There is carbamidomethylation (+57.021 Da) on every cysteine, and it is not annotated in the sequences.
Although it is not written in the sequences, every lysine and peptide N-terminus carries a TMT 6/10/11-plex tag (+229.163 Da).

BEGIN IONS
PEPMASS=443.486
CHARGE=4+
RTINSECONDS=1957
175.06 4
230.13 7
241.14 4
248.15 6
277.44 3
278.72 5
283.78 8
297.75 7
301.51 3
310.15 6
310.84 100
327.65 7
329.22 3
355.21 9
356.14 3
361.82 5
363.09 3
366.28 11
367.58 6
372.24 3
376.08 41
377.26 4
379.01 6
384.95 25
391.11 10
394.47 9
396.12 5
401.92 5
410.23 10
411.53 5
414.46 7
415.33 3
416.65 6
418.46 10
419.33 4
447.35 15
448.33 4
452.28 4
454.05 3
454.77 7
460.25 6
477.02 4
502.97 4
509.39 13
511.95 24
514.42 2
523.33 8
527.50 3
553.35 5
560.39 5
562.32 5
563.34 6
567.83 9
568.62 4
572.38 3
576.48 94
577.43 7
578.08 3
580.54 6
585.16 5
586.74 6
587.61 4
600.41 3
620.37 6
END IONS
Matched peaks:
  310.84 y3 2+
  576.48 b9 2+
  376.08 y1
  511.95 b8 2+
  391.11 b5 2+
  410.23 b6-H2O 2+
  355.21 b4 2+
  523.33 y2
  620.37 y3
  377.26 y1 13C
Top candidate: HNLDAGANEPM[Oxidation]K (confident)
Formula: C69[13C]8H125N19[15N]2O24S
Theoretical neutral mass: 1769.9136 Da
Explained intensity: 50%
Bond coverage: 6 of 11
Observed mass: 1769.915 Da

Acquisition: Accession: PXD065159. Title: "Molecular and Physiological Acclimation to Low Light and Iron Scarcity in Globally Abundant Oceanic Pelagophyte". Species of origin: Pelagomonas calceolata. Sample conditions: strain: CCMP1756; material: cells; medium: Aquil synthetic seawater; mixed conditions: iron replete, deplete and resupply at high and low light, day and night, plus pooled reference; fraction: 3. Proteolytic enzyme: trypsin. Which instrument and fragmentation? LTQ Orbitrap Velos and CID. Expect fragment mass errors of up to 0.5 m/z.